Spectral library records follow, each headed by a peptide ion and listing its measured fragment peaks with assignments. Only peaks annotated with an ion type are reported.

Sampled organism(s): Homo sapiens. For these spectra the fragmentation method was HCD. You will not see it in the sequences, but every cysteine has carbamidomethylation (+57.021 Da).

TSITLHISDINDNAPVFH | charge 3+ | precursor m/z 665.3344
ion 110.071: 9 immonium H
ion 156.076: 23 y1+
ion 161.092: 23 a2+
ion 189.087: 33 b2+
ion 197.128: 6 int PV
ion 230.076: 12 int ND
ion 250.136: 12 y4++
ion 284.159: 16 b3-H2O+
ion 303.144: 28 y2+
ion 344.196: 6 int PVF
ion 403.218: 6 b4+
ion 457.212: 9 y8++
ion 465.280: 6 int ITLH
ion 484.754: 13 b9++
ion 499.265: 100 y4+
ion 570.302: 34 y5+
ion 598.311: 6 b11++
ion 653.361: 8 b6+
ion 655.830: 12 b12++
ion 656.333: 19 b12++ isotope
ion 659.665: 16 prec-NH3+++
ion 684.344: 34 y6+
ion 704.340: 7 b13-NH3++
ion 704.837: 7 b13-NH3++ isotope
ion 731.347: 8 y13-NH3++
ion 739.857: 13 y13++
ion 740.355: 19 y13++ isotope
ion 748.370: 14 b14++
ion 748.873: 23 b14++ isotope
ion 766.447: 9 b7+
ion 782.339: 6 y7-NH3+
ion 799.372: 37 y7+
ion 838.406: 11 y15-NH3++
ion 838.906: 16 y15-NH3++ isotope
ion 846.920: 14 y15++
ion 847.421: 22 y15++ isotope
ion 853.477: 7 b8+
ion 894.465: 7 y16-H2O++
ion 894.952: 14 y16-NH3++
ion 895.450: 28 y16-NH3++ isotope
ion 896.383: 12 y8-NH3+
ion 903.462: 17 y16++
ion 913.413: 27 y8+
ion 950.487: 7 b9-H2O+
ion 968.503: 53 b9+
ion 1081.588: 30 b10+
ion 1228.561: 7 y11+
ion 1310.656: 6 b12+
ion 1311.661: 8 b12+ isotope
How sure: 0.99

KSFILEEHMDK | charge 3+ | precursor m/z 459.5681
ion 110.072: 23 immonium H
ion 120.082: 28 immonium F
ion 129.103: 85 y1-H2O+
ion 130.087: 24 y1-NH3+
ion 147.114: 25 y1+
ion 198.124: 7 b2-H2O+
ion 199.109: 8 b2-NH3+
ion 199.182: 12 int IL-CO
ion 207.114: 73 int SF-CO
ion 215.140: 13 int LE-CO
ion 216.137: 8 b2+
ion 227.177: 6 int IL
ion 233.166: 32 int FI-CO
ion 235.109: 59 int SF
ion 243.135: 13 int LE
ion 249.100: 8 int EH-H2O
ion 261.161: 13 int FI
ion 262.141: 19 y2+
ion 265.624: 16 y4++
ion 267.110: 10 int EH
ion 269.108: 9 int HM
ion 321.140: 18 y5-H2O++
ion 330.145: 8 y5++
ion 346.178: 10 b3-NH3+
ion 348.194: 26 int SFI
ion 363.204: 7 b3+
ion 378.143: 9 int EEH-H2O
ion 384.134: 8 int HMD
ion 385.661: 6 y6-H2O++
ion 393.182: 31 y3+
ion 396.153: 11 int EEH
ion 448.293: 6 a4+
ion 451.207: 15 y7++
ion 453.565: 9 prec-H2O+++
ion 453.895: 45 prec-NH3+++
ion 476.290: 25 b4+
ion 507.753: 18 y8++
ion 509.241: 8 int LEEH
ion 530.242: 36 y4+
ion 581.288: 9 y9++
ion 589.378: 9 b5+
ion 615.797: 10 b10++
ion 624.803: 29 y10++
ion 641.274: 16 y5-H2O+
ion 659.285: 34 y5+
ion 718.422: 8 b6+
ion 770.315: 18 y6-H2O+
ion 788.328: 65 y6+
ion 883.404: 7 y7-H2O+
ion 901.413: 100 y7+
ion 1014.497: 36 y8+
How sure: 0.99

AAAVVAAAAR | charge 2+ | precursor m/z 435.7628
ion 115.088: 15 a2+
ion 143.082: 34 b2+
ion 143.119: 17 int AV-CO
ion 158.093: 5 y1-NH3+
ion 171.114: 12 int AV
ion 171.150: 3 int VV-CO
ion 175.120: 25 y1+
ion 186.125: 2 a3+
ion 199.146: 2 int VV
ion 214.120: 58 b3+
ion 229.131: 2 y2-NH3+
ion 242.151: 14 int AAV
ion 246.157: 3 y2+
ion 270.183: 5 int AVV
ion 285.159: 4 int AAAA
ion 285.193: 23 a4+
ion 300.169: 4 y3-NH3+
ion 313.189: 20 b4+
ion 317.196: 4 y3+
ion 341.222: 3 int AAVV
ion 371.203: 2 y4-NH3+
ion 388.234: 24 y4+
ion 412.255: 2 b5+
ion 459.270: 64 y5+
ion 558.339: 100 y6+
ion 657.406: 23 y7+
ion 728.448: 15 y8+
How sure: 0.99

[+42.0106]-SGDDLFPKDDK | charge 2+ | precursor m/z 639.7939
ion 102.055: 18 a1+
ion 120.081: 30 immonium F
ion 129.102: 41 y1-H2O+
ion 130.050: 18 b1+
ion 130.086: 16 y1-NH3+
ion 147.113: 40 y1+
ion 159.076: 5 a2+
ion 169.061: 17 b2-H2O+
ion 173.056: 5 int GD
ion 187.072: 5 b2+
ion 201.124: 17 int DL-CO
ion 226.155: 18 int PK
ion 229.118: 11 int DL
ion 244.128: 6 y2-H2O+
ion 262.139: 38 y2+
ion 288.082: 57 int GDD
ion 302.098: 5 b3+
ion 341.182: 14 int PKD
ion 377.167: 15 y3+
ion 399.114: 17 b4-H2O+
ion 401.166: 5 int GDDL
ion 417.125: 57 b4+
ion 456.210: 15 int PKDD
ion 502.217: 6 a5+
ion 505.262: 4 y4+
ion 530.209: 16 b5+
ion 575.272: 9 y10++
ion 584.302: 14 y5-H2O+
ion 602.314: 100 y5+
ion 731.364: 4 y6-H2O+
ion 862.462: 10 y7+
ion 977.485: 14 y8+
ion 1017.442: 11 b9+
How sure: 0.99